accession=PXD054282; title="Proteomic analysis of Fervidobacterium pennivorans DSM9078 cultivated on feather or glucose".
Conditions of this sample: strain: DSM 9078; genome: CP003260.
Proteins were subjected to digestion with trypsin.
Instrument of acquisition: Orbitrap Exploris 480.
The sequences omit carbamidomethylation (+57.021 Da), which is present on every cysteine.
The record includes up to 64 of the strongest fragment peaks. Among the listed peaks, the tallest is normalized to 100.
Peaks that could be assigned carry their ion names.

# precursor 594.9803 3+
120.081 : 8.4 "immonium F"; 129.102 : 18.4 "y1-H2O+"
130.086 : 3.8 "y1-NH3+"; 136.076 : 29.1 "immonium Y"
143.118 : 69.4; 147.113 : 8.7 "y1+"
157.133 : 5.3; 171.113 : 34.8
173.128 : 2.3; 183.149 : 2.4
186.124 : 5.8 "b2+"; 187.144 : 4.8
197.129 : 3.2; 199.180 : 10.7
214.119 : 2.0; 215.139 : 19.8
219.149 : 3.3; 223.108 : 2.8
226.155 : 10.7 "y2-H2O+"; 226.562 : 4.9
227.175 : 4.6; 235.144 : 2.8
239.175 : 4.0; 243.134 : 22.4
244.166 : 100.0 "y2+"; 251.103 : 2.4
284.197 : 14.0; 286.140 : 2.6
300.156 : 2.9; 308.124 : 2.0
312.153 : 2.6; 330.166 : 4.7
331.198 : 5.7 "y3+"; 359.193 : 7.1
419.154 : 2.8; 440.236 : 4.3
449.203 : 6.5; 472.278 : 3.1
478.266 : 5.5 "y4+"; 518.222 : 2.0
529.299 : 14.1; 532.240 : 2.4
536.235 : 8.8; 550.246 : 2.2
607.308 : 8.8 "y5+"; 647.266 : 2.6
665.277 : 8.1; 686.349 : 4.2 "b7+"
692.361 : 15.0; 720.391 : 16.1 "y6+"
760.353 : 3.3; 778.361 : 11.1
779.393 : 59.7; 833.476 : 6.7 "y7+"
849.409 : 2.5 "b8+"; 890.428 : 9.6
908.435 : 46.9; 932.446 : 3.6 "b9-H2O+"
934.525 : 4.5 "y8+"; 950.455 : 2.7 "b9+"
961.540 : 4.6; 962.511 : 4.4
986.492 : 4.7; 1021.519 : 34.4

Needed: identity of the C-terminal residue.
K (lysine).

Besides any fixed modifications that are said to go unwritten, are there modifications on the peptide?
No modification to report.

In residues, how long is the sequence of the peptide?
16 residues.

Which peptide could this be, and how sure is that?
GKNVSEAYTILEFSPK (confidence 99%)

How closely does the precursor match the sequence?
Theoretical m/z = 594.9806, thus error = -0.5 ppm.

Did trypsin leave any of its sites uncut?
1 missed: after K2.

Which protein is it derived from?
Large ribosomal subunit protein uL22 (rplV, H9UD92), residues 54 to 69.

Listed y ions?
y1, y2, y3, y4, y5, y6, y7 and y8.